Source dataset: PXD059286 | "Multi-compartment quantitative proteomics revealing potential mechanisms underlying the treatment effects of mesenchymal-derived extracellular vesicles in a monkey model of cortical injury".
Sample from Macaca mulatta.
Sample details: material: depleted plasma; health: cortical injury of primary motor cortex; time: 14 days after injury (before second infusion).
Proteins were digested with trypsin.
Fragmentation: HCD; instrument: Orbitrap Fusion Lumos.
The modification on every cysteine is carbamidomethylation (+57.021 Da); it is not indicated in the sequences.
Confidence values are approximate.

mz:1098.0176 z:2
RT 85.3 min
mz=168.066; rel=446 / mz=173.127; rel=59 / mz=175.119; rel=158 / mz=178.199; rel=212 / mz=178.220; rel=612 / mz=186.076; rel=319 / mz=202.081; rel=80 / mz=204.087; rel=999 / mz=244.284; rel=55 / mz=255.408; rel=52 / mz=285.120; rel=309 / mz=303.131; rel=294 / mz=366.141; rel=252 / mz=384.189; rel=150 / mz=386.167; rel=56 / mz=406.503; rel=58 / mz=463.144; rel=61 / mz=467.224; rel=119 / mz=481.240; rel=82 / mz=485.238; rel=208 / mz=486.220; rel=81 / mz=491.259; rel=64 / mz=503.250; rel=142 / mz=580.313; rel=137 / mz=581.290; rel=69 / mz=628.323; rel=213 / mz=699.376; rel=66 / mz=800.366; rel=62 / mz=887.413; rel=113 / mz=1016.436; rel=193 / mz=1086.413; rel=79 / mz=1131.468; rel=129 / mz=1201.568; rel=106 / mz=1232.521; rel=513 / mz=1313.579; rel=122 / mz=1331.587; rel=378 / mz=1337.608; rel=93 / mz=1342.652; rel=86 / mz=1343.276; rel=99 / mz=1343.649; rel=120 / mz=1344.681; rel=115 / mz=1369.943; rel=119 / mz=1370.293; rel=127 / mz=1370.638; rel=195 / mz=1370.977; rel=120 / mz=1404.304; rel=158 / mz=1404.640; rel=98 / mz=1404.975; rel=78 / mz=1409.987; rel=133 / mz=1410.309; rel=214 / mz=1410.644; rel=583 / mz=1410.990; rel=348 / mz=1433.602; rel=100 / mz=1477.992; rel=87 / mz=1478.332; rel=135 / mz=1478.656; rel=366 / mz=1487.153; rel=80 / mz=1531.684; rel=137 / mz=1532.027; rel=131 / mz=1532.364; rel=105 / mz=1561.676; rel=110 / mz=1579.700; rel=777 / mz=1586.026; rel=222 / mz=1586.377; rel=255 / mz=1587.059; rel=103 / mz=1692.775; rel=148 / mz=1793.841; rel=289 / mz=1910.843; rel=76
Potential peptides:
1. SNTVTITFVTDESGDHTGWK, high
Modifications: none; Calculated mass: 2194.0178 Da; Precursor mass error: +1.3 ppm; Matched intensity: 37%; Precursor neutral mass: 2194.021 Da; Order not shown by the fragments: S1-N2, G14-D15, T17-K20
Peaks accounted for:
y14: 1579.700
y11: 1232.521
y12: 1331.587
y13: 1478.656
b3-18: 285.120
b3: 303.131
y16: 1793.841
y5: 628.323
b5-18: 485.238
y9: 1016.436
b4-18: 384.189
y15: 1692.775
b5: 503.250
y10: 1131.468
y12-18: 1313.579
y8: 887.413
y14-18: 1561.676
b5-17: 486.220
b2: 202.081
b7-18: 699.376
y4: 491.259
y7: 800.366